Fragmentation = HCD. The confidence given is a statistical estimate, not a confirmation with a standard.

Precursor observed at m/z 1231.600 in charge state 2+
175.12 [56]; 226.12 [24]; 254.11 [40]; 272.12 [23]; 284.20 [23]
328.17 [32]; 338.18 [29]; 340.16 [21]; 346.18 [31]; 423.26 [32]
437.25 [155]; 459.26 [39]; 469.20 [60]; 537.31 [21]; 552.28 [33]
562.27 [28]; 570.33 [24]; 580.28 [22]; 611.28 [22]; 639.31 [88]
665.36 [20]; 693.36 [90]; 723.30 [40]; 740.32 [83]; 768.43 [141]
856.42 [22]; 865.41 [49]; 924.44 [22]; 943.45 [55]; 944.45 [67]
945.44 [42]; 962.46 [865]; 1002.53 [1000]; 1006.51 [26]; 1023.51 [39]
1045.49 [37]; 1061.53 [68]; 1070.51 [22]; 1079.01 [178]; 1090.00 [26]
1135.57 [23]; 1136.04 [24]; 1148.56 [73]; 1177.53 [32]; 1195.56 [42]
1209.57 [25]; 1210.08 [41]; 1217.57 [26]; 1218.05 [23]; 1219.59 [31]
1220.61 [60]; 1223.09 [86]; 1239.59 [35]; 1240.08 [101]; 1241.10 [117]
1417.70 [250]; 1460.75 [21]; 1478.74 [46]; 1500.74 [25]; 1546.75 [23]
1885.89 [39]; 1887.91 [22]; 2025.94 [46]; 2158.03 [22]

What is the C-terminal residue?
R, arginine.

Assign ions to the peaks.
175.12: y1; 338.18: y2; 437.25: y3; 552.28: y4; 639.31: y5; 865.41: y7; 944.45: y8-H2O; 945.44: y8-NH3; 962.46: y8; 1045.49: b10; 1061.53: y9; 1148.56: y10; 1219.59: y11; 1223.09: precursor-NH3++; 1417.70: y13; 1500.74: b15; 1546.75: y14; 2025.94: b20

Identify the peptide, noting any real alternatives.
* ALGETPLM[Oxidation]SEPTASVPPESDVYR [0.90]

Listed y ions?
y1, y2, y3, y4, y5, y7, y8, y9, y10, y11, y13 and y14.